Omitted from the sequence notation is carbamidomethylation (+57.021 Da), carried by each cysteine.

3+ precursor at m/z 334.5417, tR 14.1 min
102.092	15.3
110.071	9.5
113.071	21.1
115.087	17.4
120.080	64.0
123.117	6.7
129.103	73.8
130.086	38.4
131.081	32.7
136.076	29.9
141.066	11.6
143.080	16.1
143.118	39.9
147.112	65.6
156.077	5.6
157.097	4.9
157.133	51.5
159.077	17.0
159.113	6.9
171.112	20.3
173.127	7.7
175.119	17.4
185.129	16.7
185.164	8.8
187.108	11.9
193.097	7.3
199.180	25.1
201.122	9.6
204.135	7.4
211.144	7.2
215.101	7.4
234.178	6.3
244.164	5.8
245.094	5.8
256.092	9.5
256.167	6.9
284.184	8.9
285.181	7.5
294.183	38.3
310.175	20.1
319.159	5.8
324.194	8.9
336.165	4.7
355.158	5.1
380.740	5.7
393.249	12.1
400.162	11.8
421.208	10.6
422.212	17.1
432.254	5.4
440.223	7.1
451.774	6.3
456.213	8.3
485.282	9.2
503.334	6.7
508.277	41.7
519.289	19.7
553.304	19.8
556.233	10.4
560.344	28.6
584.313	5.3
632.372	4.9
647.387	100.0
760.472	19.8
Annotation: 147.112 [y1+ +K] | 503.334 [y4+ +SLR] | 560.344 [y5+ +G] | 647.387 [y6+ +S] | 324.194 [y6++] | 760.472 [y7+ +L] | 380.740 [y7++] | 451.774 [y9++ +AA] | 171.112 [b2+ +VA] | 129.103 [y1-H2O+] | 130.086 [y1-NH3+] | 143.118 [a2+] | 256.167 [internal AAL]
Peptide matches:
* VAALSGSLRK [high, 99%]
Modifications: none
Calculated mass: 1000.6029 Da
Precursor error: +0.3 ppm
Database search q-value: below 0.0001
Order taken from the database: S7-R9

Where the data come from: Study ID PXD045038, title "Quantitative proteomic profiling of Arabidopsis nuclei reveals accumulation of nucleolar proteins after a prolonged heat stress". Source species: Arabidopsis thaliana. The sample: strain: Col-0; material: seedling nuclei; time: 15-day-old seedlings; medium: MS medium with 1% sucrose; extract: nuclear protein extract. The peptides result from digestion with trypsin. The mass spectrometer used for acquisition was Q Exactive Plus.